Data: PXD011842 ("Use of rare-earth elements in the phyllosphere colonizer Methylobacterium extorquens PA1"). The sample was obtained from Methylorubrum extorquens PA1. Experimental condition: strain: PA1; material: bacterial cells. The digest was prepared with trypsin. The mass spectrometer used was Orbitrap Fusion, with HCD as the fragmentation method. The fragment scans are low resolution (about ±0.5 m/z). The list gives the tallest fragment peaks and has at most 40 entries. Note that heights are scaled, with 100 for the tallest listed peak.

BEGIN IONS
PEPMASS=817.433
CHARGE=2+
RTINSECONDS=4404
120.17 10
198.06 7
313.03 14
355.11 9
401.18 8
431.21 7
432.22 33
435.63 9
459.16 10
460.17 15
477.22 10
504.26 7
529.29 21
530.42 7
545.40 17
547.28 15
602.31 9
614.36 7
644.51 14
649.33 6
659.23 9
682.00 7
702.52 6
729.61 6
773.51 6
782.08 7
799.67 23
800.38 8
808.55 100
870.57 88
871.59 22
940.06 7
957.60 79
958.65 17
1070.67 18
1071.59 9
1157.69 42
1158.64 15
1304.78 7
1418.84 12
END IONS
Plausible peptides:
#1 QSGGFSLSPEVLGTVR | confident, 99%
Modified residues: none | Chemical formula: C71H116N20O24 | Monoisotopic mass: 1632.8471 Da | Bonds covered: 10 of 15 | Measured neutral mass: 1632.851 Da | Residues whose order the peaks leave open: Q1-S2, G13-R16
Annotation: 120.17 immonium F, 198.06 b2-H2O, 313.03 b4-NH3, 432.22 y4, 435.63 y8^2+, 459.16 b5-H2O, 460.17 b5-NH3, 477.22 b5, 545.40 y5, 547.28 b6-NH3, 644.51 y6, 649.33 a7, 659.23 b7-H2O, 773.51 y7, 808.55 prec-H2O^2+, 870.57 y8, 871.59 y8 13C, 957.60 y9, 958.65 y9 13C, 1070.67 y10, 1157.69 y11, 1158.64 y11 13C, 1304.78 y12, 1418.84 y14